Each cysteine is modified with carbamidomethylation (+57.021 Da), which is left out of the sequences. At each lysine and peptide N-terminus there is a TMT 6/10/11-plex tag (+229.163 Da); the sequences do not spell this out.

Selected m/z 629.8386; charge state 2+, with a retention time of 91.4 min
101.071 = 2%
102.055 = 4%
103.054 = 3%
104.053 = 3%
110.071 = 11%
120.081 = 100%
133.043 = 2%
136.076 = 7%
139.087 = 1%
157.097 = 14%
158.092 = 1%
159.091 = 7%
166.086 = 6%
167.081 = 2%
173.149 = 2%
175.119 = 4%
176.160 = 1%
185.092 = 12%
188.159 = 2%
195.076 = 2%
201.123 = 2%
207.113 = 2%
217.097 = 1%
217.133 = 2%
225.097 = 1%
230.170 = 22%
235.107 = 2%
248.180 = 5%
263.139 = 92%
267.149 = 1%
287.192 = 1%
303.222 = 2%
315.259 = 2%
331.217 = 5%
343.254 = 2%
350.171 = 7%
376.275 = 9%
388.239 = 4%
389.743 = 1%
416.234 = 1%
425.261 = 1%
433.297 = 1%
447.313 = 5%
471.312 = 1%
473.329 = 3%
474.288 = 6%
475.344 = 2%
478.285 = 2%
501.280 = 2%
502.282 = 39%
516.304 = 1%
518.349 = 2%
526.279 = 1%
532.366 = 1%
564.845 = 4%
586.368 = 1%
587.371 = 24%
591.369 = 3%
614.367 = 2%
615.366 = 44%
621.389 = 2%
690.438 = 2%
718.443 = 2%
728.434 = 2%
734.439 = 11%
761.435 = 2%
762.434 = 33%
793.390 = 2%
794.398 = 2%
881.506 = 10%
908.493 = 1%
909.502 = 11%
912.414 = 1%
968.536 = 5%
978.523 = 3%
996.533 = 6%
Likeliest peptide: TGNIFFSPF
Certainty: secure
Molecular formula: C59[13C]4H88N11[15N]O15
Calculated monoisotopic mass: 1257.6597 Da
Precursor error: +2.4 ppm
Matched intensity: 79%
Cleavages seen: 8 of 8
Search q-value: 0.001
Observed mass: 1257.663 Da
Peptide ends: one end was not made by the enzyme
Fragment ions: 120.081 imm F; 157.097 internal SP-CO; 166.086 y1; 167.081 internal SP-H2O; 185.092 internal SP; 207.113 internal FS-CO; 217.097 internal FS-H2O; 230.170 whole tag; 235.107 internal FS; 263.139 y2; 303.222 a1; 331.217 b1; 350.171 y3; 388.239 b2; 474.288 a3; 502.282 b3; 587.371 a4; 615.366 b4; 734.439 a5; 762.434 b5; 881.506 a6; 909.502 b6; 968.536 a7; 978.523 b7-H2O; 996.533 b7

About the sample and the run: The sample was taken from Oreochromis niloticus niloticus. The protease used was trypsin. Mass spectrometer Q Exactive, fragmentation HCD.